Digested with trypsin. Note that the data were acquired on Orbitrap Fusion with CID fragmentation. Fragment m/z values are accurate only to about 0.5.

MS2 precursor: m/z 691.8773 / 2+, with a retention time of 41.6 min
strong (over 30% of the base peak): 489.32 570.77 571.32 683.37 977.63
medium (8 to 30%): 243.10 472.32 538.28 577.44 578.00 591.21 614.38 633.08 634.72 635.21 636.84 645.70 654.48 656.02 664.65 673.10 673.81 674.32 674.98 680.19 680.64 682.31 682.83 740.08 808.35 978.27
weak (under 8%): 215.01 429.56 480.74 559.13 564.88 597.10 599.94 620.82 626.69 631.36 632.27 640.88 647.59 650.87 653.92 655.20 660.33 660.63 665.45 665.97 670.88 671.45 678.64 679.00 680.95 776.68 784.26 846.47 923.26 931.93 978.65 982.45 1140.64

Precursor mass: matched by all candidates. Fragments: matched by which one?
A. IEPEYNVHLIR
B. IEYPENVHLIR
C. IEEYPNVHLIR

B: IEYPENVHLIR.

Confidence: 99%
Fragment matches: a2 at 215.01, b2 at 243.10, y8 2+ at 489.32, y4 at 538.28, y9 2+ at 570.77, b5-H2O at 614.38, y10 2+ at 635.21, prec-H2O 2+ at 682.83, y8 at 977.63, b8 at 982.45, y9 at 1140.64